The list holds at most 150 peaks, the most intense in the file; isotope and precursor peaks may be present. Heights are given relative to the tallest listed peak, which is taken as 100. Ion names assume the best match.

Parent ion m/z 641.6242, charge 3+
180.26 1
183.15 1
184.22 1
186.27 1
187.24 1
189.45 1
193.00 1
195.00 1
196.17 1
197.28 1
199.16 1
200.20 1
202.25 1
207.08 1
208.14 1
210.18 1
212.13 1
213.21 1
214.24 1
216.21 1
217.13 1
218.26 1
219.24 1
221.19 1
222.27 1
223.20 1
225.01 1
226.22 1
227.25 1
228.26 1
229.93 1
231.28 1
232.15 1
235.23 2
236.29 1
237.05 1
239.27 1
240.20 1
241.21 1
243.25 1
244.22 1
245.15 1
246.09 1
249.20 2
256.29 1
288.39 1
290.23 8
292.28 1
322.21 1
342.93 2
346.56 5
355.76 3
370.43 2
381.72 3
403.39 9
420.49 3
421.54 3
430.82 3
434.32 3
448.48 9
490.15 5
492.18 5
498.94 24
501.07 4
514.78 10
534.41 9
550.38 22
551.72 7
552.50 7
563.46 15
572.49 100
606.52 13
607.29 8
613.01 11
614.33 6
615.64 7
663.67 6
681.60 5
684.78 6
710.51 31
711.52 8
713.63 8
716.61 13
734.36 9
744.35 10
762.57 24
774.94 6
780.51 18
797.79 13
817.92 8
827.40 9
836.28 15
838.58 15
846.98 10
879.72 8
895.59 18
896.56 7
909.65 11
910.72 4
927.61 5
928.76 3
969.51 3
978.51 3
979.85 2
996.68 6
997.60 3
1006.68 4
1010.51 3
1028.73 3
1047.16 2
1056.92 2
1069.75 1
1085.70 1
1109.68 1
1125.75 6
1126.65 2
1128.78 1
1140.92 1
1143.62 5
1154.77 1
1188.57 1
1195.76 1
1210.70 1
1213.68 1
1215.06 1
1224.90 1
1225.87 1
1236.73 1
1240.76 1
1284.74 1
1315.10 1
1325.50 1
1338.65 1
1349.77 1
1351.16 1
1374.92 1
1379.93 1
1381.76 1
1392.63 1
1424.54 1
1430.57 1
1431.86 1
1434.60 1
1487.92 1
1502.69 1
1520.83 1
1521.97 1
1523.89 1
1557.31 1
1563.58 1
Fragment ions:
290.23: y2
355.76: y5++
403.39: y3
448.48: y7++
498.94: y8++
514.78: b9++
534.41: b5-H2O or b10-H2O++
550.38: y4
563.46: y9-H2O++
572.49: y9++
613.01: y10-H2O++
710.51: y5
711.52: y5 isotope
762.57: b7-H2O
780.51: b7 or y13++
836.28: y14-H2O++
838.58: y6
879.72: y15-H2O++
895.59: y7
896.56: y7 isotope
909.65: b8-H2O
910.72: b8-H2O isotope
927.61: b8
928.76: b8 isotope
996.68: y8
997.60: y8 isotope
1010.51: b9-H2O
1028.73: b9
1125.75: y9-H2O
1143.62: y9
ID: FSESTT[+27.9949]VFTGQC[+57.0215]FIDR - uncertain, 60%; or FSEST[+27.9949]TVFTGQC[+57.0215]FIDR - outside chance, 10%; or FSES[+27.9949]TTVFTGQC[+57.0215]FIDR - outside chance, 10%; or none of these - outside chance, 20%
The peaks do not settle the modification site.
From protein: Avidin (AVD, P02701)

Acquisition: The origin of the sample is Homo sapiens. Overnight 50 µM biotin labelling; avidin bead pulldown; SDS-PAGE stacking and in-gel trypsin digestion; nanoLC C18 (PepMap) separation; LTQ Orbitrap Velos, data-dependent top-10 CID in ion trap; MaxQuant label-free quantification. Experimental condition: strain: MDA-MB-231; material: cells; extract: avidin pulldown of biotinylated proteins. Protease: trypsin. Instrument of acquisition: LTQ Orbitrap Velos. Low-resolution MS/MS; allow 0.5 m/z on fragment masses.